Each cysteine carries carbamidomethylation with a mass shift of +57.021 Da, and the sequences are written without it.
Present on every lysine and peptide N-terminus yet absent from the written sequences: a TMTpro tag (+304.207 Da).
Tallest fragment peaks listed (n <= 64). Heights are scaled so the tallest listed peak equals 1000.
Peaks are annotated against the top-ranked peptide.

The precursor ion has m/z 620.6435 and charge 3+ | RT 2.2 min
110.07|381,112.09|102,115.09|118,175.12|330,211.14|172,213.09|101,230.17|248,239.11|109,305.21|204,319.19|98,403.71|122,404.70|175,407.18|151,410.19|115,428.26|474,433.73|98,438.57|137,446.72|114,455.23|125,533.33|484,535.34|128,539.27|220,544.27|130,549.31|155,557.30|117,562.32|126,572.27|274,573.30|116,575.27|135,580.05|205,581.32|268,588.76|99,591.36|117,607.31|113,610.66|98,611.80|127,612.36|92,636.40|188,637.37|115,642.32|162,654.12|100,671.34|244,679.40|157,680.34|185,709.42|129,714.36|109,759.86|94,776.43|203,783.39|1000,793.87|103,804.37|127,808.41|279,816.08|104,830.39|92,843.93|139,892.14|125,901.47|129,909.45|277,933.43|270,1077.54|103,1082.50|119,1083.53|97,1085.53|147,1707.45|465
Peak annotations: 783.39 is b4; 428.26 is y4; 110.07 is immonium H; 175.12 is y1; 808.41 is y7; 909.45 is y8; 581.32 is b2; 671.34 is y6; 539.27 is y10^2; 305.21 is intact tag; 404.70 is y7^2; 455.23 is y8^2; 557.30 is y5; 793.87 is b12^2; 1077.54 is y10; 112.09 is immonium R-NH3
First choice: FESDPATHNEPGVR
Match probability: 99%
Error: -2.6 ppm; Explained intensity: 38%; Bonds covered: 9 of 13; Protein match: Septin-11 (SEPTIN11, Q9NVA2); Organism: Homo sapiens; Neutral mass: 1858.909 Da; Order not fixed by the main ion series: F1-E2, S3-D4, P5-A6, P11-G12

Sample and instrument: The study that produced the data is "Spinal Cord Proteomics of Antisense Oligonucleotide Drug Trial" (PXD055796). Sample: Homo sapiens. Sample details: run type: fraction series; material: spinal cord tissue; extract: high-pH reversed-phase peptide fraction; fraction: 43. Peptides were generated by digestion with trypsin. The mass spectrometer used was Orbitrap Astral, with HCD as the fragmentation method.